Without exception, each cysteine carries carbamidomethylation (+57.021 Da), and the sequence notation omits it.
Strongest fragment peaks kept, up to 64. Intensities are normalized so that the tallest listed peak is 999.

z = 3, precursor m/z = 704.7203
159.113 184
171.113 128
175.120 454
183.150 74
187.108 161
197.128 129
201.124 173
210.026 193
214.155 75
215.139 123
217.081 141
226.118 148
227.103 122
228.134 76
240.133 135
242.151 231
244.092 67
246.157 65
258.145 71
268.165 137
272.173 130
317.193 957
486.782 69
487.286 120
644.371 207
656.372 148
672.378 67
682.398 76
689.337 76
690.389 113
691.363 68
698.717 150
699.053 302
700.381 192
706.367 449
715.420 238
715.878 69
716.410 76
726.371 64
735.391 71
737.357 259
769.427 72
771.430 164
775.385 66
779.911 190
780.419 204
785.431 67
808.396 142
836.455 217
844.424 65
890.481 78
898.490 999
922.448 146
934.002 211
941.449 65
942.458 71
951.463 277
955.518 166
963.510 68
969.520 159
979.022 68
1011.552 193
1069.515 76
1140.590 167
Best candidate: AVNRLQSLEETRAVIDAAR, confident, 99%
Modified residues: none
Elemental formula: C88H154N30O30
Calculated mass: 2111.1447 Da
Precursor mass error: -2.7 ppm
Share of listed intensity explained: 55%
Backbone bonds with an ion: 12 of 18
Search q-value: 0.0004
Measured neutral mass: 2111.139 Da
Order not shown by the fragments: A1-V2, N3-R4, L8-E9, T11-R12, V14-D16
Fragment ions: b2+ (171.11), y1+ (175.12), SL internal (201.12), LQ-CO internal (214.16), LQ internal (242.15), y2+ (246.16), y3+ (317.19), y9++ (486.78), y6+ (644.37), y12++ (672.38), b6+ (682.40), prec-H2O+++ (698.72), prec-NH3+++ (699.05), y7+ (715.42), y13++ (715.88), b13-NH3++ (726.37), b7+ (769.43), y14++ (779.91), y14++ isotope (780.42), y15++ (836.46), b16++ (898.49), b17++ (934.00), y9-NH3+ (955.52), b18++ (969.52), b9+ (1011.55), b10+ (1140.59)

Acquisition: Digestion: trypsin. Instrument: Q Exactive HF, HCD.